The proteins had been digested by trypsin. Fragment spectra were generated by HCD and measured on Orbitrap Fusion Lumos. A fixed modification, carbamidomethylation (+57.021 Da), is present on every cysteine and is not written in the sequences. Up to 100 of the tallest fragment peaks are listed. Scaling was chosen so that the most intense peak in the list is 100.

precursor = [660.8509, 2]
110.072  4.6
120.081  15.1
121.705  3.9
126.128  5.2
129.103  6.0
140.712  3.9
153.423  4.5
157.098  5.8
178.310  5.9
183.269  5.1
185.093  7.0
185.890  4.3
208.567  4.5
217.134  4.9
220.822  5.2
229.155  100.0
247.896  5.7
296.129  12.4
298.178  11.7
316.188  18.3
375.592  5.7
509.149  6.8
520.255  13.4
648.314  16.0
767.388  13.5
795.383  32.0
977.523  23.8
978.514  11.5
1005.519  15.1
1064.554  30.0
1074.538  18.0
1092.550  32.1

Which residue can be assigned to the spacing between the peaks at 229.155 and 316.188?
The interval measures 87.033 and matches serine (S), residue mass 87.032.

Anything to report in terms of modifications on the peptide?
No, nothing to report.

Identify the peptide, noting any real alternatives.
TRFDQFPLSPL [almost certain]

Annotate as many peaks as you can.
229.155: y2+
316.188: y3+
520.255: b4+
648.314: b5+
795.383: b6+
1005.519: b8+
1092.550: b9+
298.178: y3-H2O+
1074.538: b9-H2O+
767.388: a6+
977.523: a8+
1064.554: a9+
157.098: SP-CO internal
185.093: SP internal
120.081: immonium F

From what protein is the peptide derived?
DEAD-box ATP-dependent RNA helicase 25 (RH25, Q94C75), residues 80 to 90; it is shared, with other genes numbering 4.